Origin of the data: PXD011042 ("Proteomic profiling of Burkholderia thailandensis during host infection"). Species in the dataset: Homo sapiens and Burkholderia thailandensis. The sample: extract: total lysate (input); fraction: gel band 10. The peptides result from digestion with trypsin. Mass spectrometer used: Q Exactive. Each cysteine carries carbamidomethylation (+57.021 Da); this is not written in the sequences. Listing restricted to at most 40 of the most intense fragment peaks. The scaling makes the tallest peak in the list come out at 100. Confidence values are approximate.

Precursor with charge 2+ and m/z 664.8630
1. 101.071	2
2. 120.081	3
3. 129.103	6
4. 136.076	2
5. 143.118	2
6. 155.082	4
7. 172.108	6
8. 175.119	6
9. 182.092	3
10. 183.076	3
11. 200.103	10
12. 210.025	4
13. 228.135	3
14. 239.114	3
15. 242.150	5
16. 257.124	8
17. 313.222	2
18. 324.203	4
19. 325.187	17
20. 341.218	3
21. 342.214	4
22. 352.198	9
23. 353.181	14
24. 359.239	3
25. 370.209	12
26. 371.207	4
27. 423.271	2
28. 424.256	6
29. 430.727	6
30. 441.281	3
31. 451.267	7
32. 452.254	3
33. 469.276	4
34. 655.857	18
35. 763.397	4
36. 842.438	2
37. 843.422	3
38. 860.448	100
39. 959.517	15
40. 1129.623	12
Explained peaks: 860.448 (y8); 655.857 (parent-H2O²⁺); 959.517 (y9); 353.181 (b4-NH3); 370.209 (b4); 1129.623 (y11); 200.103 (b2); 352.198 (b4-H2O); 257.124 (b3); 451.267 (b5-H2O); 430.727 (y8²⁺); 172.108 (a2); 175.119 (y1); 242.150 (internal-AGL); 342.214 (y3-NH3); 469.276 (b5); 763.397 (y7); 441.281 (a5); 182.092 (b2-H2O); 341.218 (internal-AGLV); 843.422 (y8-NH3); 452.254 (b5-NH3); 359.239 (y3); 239.114 (b3-H2O); 183.076 (b2-NH3); 842.438 (y8-H2O); 101.071 (a1)
Best hit: QAGLVPSTSEALR
How sure: confident, 99%
PTMs: none
Chemical formula: C56H97N17O20
Matched intensity: 82%
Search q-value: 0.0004
Measured neutral mass: 1327.711 Da
Stretches of unproven order: Q1-A2, S7-E10, A11-L12